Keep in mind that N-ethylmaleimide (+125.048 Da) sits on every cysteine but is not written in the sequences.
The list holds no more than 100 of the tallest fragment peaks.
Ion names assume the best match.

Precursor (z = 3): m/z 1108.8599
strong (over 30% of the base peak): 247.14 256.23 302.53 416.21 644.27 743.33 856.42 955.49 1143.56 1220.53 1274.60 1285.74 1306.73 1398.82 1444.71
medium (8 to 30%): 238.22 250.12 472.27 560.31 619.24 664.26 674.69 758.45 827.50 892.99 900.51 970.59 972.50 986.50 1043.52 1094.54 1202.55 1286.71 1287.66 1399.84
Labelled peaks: 416.21 y4 | 644.27 y5 | 743.33 y6 | 856.42 y7 | 955.49 y8 | 1143.56 y10 | 1274.60 y11 | 1444.71 y13 | 664.26 b6 | 1220.53 b11 | 1202.55 b11-H2O | 250.12 a2
Best candidate: NYDGDVQSDILAQGFGSLGLMTSVLVCPDGK
Estimated probability: 0.90
Monoisotopic mass: 3323.5690 Da
Bond coverage: 10 of 30
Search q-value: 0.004
Observed mass: 3323.558 Da
Residues the ladder does not order: N1-V6, Q7-L11, A12-L18, G19-L20, T22-S23, P28-K31

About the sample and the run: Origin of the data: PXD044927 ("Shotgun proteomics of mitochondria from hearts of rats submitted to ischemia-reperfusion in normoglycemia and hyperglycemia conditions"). This sample is of Rattus norvegicus origin. Sample details: material: cardiac mitochondria; treatment: ex vivo ischemia-reperfusion; medium: hyperglycemic Krebs-Henseleit buffer. Digestion protease: trypsin. Mass spectrometer: Q Exactive HF.